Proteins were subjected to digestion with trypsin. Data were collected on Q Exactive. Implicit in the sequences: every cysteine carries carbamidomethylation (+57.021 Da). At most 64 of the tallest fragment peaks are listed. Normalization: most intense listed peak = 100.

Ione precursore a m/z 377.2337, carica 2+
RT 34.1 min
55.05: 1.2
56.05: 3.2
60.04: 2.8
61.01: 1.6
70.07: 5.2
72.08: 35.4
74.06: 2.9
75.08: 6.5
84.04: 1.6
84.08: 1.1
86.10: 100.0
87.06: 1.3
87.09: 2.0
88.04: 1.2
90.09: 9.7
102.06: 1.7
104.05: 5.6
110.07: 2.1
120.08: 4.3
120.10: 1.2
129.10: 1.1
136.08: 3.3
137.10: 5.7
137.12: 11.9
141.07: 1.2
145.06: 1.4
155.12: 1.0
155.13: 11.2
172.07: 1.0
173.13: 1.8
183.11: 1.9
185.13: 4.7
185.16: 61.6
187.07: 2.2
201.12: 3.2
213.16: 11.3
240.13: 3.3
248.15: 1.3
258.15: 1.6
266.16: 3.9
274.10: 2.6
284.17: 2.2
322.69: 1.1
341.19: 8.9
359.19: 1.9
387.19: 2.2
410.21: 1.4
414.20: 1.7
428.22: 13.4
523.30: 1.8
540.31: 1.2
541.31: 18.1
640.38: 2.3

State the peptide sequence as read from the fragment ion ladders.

Charge 2+ and m/z 377.2337 put the neutral mass of the precursor at 752.453 Da.

y series | from C-terminus | start H2O + H+ (19.018):
y1 155.13: +136.11 = K(+8.01)
y2 284.17: +129.04 = E
y3 341.19: +57.02 = G
y4 428.22: +87.03 = S
y5 541.31: +113.09 = L/I
y6 640.38: +99.07 = V
Between the last y ion and the whole peptide (MH+): 113.08 = L/I

Match = LVLSGEK[+8.0142], mass (calc.) = 752.452 Da. Telling L from I takes more than these masses.

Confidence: confident, 99%
Fragment matches: 60.04 (imm. S), 72.08 (imm. V), 84.04 (imm. E-H2O), 86.10 (imm. L/I), 102.06 (imm. E), 137.12 (y1-H2O), 145.06 (int SG), 155.13 (y1), 173.13 (int LS-CO), 183.11 (int LS-H2O), 185.16 (a2), 187.07 (int GE), 201.12 (int LS), 213.16 (b2), 240.13 (int LSG-H2O), 258.15 (int LSG), 266.16 (y2-H2O), 274.10 (int SGE), 284.17 (y2), 341.19 (y3), 387.19 (int LSGE), 410.21 (y4-H2O), 428.22 (y4), 523.30 (y5-H2O), 541.31 (y5), 640.38 (y6)